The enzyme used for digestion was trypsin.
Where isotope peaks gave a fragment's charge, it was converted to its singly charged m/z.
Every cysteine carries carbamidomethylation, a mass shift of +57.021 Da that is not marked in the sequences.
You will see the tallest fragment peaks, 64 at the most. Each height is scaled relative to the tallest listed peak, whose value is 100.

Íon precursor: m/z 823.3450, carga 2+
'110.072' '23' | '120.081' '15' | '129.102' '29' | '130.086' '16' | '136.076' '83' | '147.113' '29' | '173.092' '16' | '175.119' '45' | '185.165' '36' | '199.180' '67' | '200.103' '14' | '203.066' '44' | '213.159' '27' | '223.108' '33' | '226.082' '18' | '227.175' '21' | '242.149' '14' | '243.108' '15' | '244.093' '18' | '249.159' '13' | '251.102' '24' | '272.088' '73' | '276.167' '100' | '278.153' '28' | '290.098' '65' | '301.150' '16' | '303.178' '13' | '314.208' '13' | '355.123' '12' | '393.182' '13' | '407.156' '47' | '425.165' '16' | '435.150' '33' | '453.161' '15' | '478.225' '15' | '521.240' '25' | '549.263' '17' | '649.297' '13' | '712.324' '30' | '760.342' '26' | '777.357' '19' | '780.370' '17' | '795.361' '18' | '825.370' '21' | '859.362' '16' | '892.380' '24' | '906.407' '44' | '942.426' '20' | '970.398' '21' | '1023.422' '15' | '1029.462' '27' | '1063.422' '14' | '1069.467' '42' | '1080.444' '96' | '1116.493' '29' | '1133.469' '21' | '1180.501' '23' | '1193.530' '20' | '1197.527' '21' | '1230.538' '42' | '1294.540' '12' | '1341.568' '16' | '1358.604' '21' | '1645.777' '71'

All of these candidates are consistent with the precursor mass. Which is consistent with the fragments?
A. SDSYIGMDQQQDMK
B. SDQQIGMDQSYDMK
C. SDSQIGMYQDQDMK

Choice A, SDSYIGMDQQQDMK.

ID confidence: confident, 99%
Ions assigned: [(1080.444, "y9"), (136.076, "immonium Y"), (272.088, "b3-18"), (290.098, "b3"), (203.066, "b2"), (435.150, "b4-18"), (129.102, "y1-18"), (147.113, "y1"), (278.153, "y2"), (521.240, "y4"), (892.380, "y7"), (1193.530, "y10"), (777.357, "y6"), (425.165, "a4"), (130.086, "y1-17"), (1023.422, "y8"), (453.161, "b4"), (1063.422, "y9-17"), (393.182, "y3"), (649.297, "y5")]